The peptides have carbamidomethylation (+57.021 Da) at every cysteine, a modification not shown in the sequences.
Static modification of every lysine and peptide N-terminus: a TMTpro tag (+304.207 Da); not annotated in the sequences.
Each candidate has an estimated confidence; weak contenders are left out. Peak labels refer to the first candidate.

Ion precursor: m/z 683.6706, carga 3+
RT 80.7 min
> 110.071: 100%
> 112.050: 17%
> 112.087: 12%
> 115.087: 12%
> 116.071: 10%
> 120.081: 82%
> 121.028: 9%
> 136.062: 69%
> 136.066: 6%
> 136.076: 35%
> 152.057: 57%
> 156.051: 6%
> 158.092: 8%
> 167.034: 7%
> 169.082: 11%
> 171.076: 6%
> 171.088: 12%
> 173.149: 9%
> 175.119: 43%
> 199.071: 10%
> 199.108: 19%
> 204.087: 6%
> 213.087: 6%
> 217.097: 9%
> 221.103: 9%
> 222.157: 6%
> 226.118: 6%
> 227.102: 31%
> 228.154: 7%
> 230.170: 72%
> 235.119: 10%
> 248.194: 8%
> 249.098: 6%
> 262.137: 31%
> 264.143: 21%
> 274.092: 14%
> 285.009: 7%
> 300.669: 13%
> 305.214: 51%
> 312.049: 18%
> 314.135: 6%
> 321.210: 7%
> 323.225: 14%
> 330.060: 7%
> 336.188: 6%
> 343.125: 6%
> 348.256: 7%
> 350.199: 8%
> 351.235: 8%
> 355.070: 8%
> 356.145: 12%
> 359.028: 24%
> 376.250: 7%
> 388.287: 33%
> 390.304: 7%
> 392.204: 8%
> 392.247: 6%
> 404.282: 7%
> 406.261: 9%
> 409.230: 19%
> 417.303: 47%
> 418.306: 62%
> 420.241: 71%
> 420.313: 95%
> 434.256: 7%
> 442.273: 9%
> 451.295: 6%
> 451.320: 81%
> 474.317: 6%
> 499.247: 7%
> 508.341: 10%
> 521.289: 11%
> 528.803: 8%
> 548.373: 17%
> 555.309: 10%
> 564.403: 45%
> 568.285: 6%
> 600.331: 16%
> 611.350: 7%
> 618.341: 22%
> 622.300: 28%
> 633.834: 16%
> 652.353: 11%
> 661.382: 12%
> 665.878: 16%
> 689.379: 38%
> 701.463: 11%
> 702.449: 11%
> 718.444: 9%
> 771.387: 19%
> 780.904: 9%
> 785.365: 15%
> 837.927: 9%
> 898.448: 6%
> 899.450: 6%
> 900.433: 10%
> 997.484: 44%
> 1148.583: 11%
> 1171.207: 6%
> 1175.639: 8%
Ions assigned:
175.119,y1
409.230,y3
771.387,y6
900.433,y7
997.484,y8
499.247,y8^2
420.241,b1
618.341,b3
689.379,b4
158.092,y1-NH3
392.204,y3-NH3
600.331,b3-H2O
392.247,a1
661.382,a4
314.135,internal-SEP
356.145,internal-EPE
110.071,imm(H)
112.087,imm(R-NH3)
120.081,imm(F)
305.214,whole tag
Proposed sequence: DPTAFSEPESFQPHR
Assignment confidence: 99%
Could also be: -
Modified residues: only the fixed ones; Elemental formula: C85[13C]7H134N22[15N]2O29; Calculated mass: 2047.9924 Da; Error: -1.2 ppm; Bonds covered: 8 of 14; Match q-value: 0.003; Measured neutral mass: 2047.990 Da

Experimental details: The sample comes from Homo sapiens. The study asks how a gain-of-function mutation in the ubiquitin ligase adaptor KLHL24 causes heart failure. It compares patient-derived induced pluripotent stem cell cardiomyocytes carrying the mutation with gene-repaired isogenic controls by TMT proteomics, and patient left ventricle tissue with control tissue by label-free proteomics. Protease for the digest: trypsin. Instrument used: Orbitrap Exploris 480. Fragmentation used: HCD.